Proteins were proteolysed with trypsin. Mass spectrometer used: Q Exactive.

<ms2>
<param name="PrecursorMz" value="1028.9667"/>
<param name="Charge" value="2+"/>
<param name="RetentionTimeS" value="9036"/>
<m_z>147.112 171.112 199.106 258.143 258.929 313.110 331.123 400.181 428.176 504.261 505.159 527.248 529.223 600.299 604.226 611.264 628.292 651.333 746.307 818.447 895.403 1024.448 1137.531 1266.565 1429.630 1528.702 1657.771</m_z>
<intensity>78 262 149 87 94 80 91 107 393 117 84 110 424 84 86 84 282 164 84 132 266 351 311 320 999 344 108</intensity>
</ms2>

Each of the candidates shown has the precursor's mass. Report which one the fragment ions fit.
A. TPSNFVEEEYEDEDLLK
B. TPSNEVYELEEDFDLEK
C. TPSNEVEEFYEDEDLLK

Option B, TPSNEVYELEEDFDLEK. Counting the matched b and y ions gives 4 for A, 13 for B and 8 for C.

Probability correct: 99%
Fragment matches:
* 147.112 = y1
* 504.261 = y4
* 651.333 = y5
* 895.403 = y7
* 1024.448 = y8
* 1137.531 = y9
* 1266.565 = y10
* 1429.630 = y11
* 1528.702 = y12
* 199.106 = b2
* 400.181 = b4
* 529.223 = b5
* 628.292 = b6
* 611.264 = b6-NH3
* 171.112 = a2
* 258.143 = a3
* 600.299 = a6
* 331.123 = internal SNE
* 428.176 = internal PSNE
* 527.248 = internal PSNEV